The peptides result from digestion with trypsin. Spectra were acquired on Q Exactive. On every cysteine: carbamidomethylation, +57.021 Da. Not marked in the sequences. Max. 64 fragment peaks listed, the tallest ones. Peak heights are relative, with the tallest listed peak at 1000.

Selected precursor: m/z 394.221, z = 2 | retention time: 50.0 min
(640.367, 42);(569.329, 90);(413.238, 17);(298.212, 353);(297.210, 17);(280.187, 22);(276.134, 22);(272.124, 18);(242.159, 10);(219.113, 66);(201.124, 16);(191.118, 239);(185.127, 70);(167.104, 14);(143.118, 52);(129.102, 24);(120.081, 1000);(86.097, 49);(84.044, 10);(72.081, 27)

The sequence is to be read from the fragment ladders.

Precursor: m/z 394.221; charge: 2+; neutral mass: 786.427 Da.

The y-ion series, read from the C-terminus, with a start of 19.018 (water plus a proton):
y1 185.127: +166.109 = R(+10.01)
y2 298.212: +113.085 = L/I
y3 413.238: +115.026 = D
y 569.329: +156.091 = tentatively R, or G + V, order unknown
y 640.367: +71.038 = A
Gap between the last y ion and the whole peptide (MH+): 147.07 = F

With a proton (1.007) as the starting point, the b ladder from the N-terminus reads:
b2 219.113: +218.106 = tentatively A + F, order unknown
b3 276.134: +57.021 = G

b 276.134 plus y 413.238 differs from the neutral mass plus two protons by 99.07 = V

The matched peptide reads FAGVDIR[Label:13C(6)15N(4)] and has a calculated mass of 786.426 Da. The mass differences alone cannot distinguish L from I.

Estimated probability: 99%
Peak assignments: y1 +R[Label:13C(6)15N(4)] = 185.127, y2 +I = 298.212, y3 +D = 413.238, y5 +GV = 569.329, y6 +A = 640.367, b2 +FA = 219.113, b3 +G = 276.134, a2 = 191.118, internal-GVD = 272.124, imm V = 72.081, imm L/I = 86.097, imm F = 120.081